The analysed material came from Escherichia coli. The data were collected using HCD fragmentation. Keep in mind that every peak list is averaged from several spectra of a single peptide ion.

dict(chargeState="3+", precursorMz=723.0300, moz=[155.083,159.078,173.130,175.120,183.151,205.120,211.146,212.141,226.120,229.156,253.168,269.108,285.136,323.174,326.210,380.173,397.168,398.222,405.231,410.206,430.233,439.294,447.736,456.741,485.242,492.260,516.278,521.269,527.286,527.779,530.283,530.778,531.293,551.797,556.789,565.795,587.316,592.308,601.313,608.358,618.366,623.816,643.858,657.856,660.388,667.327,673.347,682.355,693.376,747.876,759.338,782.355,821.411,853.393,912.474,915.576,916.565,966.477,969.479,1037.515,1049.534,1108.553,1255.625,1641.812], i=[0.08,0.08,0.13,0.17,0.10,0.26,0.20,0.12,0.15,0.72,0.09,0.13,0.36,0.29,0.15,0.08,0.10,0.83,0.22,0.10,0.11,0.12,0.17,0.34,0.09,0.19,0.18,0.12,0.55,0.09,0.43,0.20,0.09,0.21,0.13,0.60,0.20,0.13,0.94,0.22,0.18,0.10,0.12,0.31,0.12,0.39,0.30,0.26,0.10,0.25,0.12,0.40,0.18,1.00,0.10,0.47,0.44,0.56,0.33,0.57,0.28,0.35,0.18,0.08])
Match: IRFKDHDFAAIADFDMVR (secure, 99%)
Modified residues: none | Molecular formula: C98H147N27O27S | Theoretical neutral mass: 2166.0680 Da | Intensity explained: 42% | Bond coverage: 10 of 17
Ion assignments: 175.120 is y1+ | 253.168 is b2-NH3+ | 405.231 is y3+ | 447.736 is b7-H2O++ | 456.741 is b7++ | 521.269 is b8-H2O++ | 556.789 is b9-H2O++ | 565.795 is b9++ | 592.308 is b10-H2O++ | 601.313 is b10++ | 657.856 is b11++ | 660.388 is b5+ | 667.327 is y5+ | 693.376 is b12++ | 782.355 is y6+ | 853.393 is y7+ | 912.474 is b7+ | 966.477 is y8+ | 1037.515 is y9+ | 1108.553 is y10+ | 1255.625 is y11+